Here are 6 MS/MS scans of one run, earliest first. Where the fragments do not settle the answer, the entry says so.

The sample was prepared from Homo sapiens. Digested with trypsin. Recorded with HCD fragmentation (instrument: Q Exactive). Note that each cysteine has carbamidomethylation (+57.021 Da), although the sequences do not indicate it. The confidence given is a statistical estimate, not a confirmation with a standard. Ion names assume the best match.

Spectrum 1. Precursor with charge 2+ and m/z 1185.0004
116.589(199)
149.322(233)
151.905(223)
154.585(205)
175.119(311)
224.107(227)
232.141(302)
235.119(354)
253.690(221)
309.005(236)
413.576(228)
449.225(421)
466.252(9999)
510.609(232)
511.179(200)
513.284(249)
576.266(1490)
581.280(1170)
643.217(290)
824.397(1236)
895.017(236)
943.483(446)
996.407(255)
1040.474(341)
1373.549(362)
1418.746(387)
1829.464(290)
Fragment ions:
175.119	y1 +R
232.141	y2 +G
466.252	y4 +PH
581.280	y5 +D
824.397	y7 +KD
1040.474	y9 +TD
576.266	b6
449.225	y4-NH3
235.119	internal PH
Peptide call: KGSSTDYQESMDTDKDDPHGR, probable, 90%

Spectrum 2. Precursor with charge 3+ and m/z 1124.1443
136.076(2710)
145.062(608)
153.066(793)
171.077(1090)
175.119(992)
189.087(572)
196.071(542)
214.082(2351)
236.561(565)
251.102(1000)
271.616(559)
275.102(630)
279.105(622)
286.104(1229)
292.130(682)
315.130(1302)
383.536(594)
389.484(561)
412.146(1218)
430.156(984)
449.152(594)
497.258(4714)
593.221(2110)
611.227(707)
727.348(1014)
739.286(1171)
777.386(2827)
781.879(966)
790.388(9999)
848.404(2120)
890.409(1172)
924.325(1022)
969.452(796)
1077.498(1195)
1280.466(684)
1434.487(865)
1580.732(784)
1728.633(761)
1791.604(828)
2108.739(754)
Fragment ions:
175.119	y1 +R
497.258	y4 +HQG
727.348	y6 +TE
890.409	y7 +Y
790.388	y13++
969.452	y16++ +KDD
1077.498	y18++ +TD
145.062	b2 +GS
611.227	b6
739.286	b7 +Q
781.879	y13-NH3++
214.082	b3-H2O
315.130	b4-H2O
430.156	b5-H2O
593.221	b6-H2O
171.077	internal ST-H2O
189.087	internal ST
292.130	internal YQ
136.076	imm Y
Peptide call: GSSTDYQESM[Oxidation]DTDKDDPHGRLEYTEHQGR, probable, 90%

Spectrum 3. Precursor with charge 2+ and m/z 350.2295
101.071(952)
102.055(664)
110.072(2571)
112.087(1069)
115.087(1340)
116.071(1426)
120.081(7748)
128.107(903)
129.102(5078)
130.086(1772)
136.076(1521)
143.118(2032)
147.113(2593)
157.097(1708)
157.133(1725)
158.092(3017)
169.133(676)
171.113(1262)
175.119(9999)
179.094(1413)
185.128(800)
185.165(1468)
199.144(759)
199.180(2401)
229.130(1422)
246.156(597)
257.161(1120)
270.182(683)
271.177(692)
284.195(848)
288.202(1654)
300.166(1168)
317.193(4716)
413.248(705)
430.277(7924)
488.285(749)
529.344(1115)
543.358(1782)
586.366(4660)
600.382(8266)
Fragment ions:
175.119	y1 +R
246.156	y2 +A
317.193	y3 +A
430.277	y4 +I
543.358	y5 +L
600.382	y6 +G
157.097	b2 +VG
270.182	b3 +L
158.092	y1-NH3
229.130	y2-NH3
300.166	y3-NH3
413.248	y4-NH3
129.102	a2
143.118	internal GL-CO
157.133	internal IA-CO
171.113	internal GL
185.128	internal IA
284.195	internal GLI
112.087	imm R-NH3
Peptide call: VGLIAAR, probable, 90%

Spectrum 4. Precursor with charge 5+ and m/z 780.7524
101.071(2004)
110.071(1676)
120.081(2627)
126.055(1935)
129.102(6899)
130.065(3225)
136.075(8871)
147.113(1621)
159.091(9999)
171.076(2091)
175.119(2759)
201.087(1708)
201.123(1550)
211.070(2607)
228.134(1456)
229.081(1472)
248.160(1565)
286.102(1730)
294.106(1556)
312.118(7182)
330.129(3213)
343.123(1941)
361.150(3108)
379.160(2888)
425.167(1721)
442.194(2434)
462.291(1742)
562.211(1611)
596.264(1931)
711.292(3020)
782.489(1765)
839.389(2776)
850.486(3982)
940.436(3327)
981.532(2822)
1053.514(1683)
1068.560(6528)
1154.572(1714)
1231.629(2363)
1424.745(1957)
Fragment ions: no ion series assigned
Peptide call: not identified

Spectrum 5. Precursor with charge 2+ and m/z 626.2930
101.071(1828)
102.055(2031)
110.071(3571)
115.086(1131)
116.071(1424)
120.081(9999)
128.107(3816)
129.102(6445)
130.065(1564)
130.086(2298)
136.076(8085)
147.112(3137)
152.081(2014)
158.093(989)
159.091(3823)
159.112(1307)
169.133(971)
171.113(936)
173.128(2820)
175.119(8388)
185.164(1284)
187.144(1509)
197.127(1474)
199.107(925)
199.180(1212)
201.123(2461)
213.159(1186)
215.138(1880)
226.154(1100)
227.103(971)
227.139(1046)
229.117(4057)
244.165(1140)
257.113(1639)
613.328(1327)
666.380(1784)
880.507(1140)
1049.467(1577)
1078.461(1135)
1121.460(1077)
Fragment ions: no ion series assigned
Peptide call: unidentified

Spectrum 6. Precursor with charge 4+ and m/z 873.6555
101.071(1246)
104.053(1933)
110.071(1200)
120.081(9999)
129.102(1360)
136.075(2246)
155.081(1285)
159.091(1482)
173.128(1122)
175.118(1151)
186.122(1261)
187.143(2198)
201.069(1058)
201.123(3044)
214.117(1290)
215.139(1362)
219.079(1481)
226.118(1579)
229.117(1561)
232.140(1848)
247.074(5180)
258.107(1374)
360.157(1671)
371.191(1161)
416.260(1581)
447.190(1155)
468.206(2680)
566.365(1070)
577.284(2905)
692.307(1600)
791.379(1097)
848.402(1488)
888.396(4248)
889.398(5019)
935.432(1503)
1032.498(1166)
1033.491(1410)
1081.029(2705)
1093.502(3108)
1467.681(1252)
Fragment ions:
577.284	y4
692.307	y5 +D
791.379	y6 +V
848.402	y7 +G
935.432	y8 +S
1093.502	y10 +GT
1467.681	y14
1032.498	y20++
1081.029	y21++ +P
247.074	b2 +MD
360.157	b3 +I
447.190	b4 +S
129.102	y1-H2O
219.079	a2
155.081	internal PG
173.128	internal IS-CO
187.143	internal TI-CO
201.123	internal IS
215.139	internal TI
229.117	internal DI
468.206	internal PGPTD
104.053	imm M
120.081	imm F
Peptide call: MDISSTISDFM[Oxidation]SPGPTDLLSSSLGTSGVDCNRK, probable, 90%